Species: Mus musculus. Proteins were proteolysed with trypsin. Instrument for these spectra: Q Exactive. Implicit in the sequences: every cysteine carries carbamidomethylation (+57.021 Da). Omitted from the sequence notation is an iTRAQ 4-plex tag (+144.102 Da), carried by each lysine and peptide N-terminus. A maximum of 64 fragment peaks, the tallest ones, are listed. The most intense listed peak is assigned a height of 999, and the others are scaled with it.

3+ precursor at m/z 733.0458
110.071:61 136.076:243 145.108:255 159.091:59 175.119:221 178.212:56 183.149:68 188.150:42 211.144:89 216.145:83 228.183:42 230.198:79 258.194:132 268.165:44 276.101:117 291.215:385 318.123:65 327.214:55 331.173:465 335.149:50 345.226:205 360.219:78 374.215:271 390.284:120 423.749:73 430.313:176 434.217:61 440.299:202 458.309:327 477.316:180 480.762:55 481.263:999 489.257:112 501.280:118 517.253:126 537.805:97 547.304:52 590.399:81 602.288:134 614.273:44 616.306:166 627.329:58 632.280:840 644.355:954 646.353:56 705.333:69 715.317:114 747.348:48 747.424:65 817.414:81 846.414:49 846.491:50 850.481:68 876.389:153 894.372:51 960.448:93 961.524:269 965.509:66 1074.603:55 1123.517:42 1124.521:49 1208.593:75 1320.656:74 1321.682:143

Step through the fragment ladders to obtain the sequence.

The 3+ precursor ion, m/z 733.0458, has neutral mass 2196.116 Da.

Starting from water plus a proton (19.018), the y series reads from the C-terminus:
y1 175.119: +156.101 = R
y2 335.149: +160.030 = C(+57.02)
y3 434.217: +99.068 = V
y4 547.304: +113.087 = L/I
y5 644.355: +97.051 = P
y7 846.414: +202.059 = tentatively A + M, or D + S, order unknown
y8 960.448: +114.034 = N
y9 1123.517: +163.069 = Y
From the final y ion to the whole peptide (MH+): 1073.61 = a gap of unknown composition

b ions, from the N-terminus, starting at a proton (1.007):
b ion 747.424: +746.417 = a gap of unknown composition
b ion 846.491: +99.067 = V
b ion 961.524: +115.033 = D
b ion 1074.603: +113.079 = L/I

These singly charged ions give only part of the sequence: (746.417 Da)VDLYN(202.059 Da)PLVCR. L = Leu or Ile.

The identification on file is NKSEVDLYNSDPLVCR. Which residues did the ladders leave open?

746.417 = [iTRAQ4plex]-NK[iTRAQ4plex]SE (calculated 746.417)
202.059 = SD (calculated 202.059)
The whole peptide comes to 2196.109 Da, against 2196.116 measured.

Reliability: 99%
Annotated peaks:
136.08 → imm. Y
145.11 → intact tag
175.12 → y1
318.12 → y2-17
335.15 → y2
374.22 → b4^2
423.75 → b5^2
434.22 → y3
481.26 → b6^2
537.81 → b7^2
547.30 → y4
627.33 → y5-17
644.36 → y5
747.42 → b4
846.41 → y7
846.49 → b5
960.45 → y8
961.52 → b6
1074.60 → b7
1123.52 → y9
1124.52 → y9 13C